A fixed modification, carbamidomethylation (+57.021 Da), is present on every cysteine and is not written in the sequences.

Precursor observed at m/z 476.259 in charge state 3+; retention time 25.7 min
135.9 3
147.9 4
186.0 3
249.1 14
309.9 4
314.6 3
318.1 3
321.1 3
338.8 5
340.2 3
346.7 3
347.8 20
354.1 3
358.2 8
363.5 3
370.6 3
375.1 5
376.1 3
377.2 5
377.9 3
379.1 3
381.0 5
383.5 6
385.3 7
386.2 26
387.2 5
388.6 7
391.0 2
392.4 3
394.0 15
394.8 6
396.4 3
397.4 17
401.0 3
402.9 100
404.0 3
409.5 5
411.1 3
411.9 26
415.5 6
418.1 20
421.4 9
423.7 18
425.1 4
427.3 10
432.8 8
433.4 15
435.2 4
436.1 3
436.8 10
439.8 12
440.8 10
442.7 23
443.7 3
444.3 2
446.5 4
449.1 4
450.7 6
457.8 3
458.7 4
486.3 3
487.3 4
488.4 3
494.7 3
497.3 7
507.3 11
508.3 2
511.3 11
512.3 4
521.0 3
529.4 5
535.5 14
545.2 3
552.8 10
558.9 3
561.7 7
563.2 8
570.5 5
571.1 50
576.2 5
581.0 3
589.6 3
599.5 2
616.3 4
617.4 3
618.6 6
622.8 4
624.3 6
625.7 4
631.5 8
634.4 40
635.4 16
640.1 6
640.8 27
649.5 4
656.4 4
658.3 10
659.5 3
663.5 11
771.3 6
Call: TGKAKGLHAKTGEE
Conf.: 99%
Other possibilities: none
Taxon: Schizosaccharomyces pombe
Labelled peaks: 435.2 [y4], 563.2 [y5], 634.4 [y6], 771.3 [y7], 386.2 [y7++], 535.5 [y10++], 571.1 [y11++], 663.5 [y13++], 358.2 [b4], 486.3 [b5], 656.4 [b7], 397.4 [b8++], 640.8 [b13++], 631.5 [b13-H2O++], 423.7 [y12+++ or b9-H2O++], 442.7 [y8++ or y13+++], 635.4 [y6 13C]

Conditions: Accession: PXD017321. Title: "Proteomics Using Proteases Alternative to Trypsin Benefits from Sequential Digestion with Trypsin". The biological material was derived from Schizosaccharomyces pombe OY26. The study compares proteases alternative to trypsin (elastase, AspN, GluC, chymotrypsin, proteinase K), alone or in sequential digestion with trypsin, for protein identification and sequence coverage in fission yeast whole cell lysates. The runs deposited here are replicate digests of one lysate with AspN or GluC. The sample: strain: oy26; material: whole cell lysate; extract: in-gel digest with GluC. Proteolytic enzyme: Glu-C. Spectra from LTQ Orbitrap Elite, fragmentation method CID. Fragment masses are of low resolution, good to about 0.5 m/z.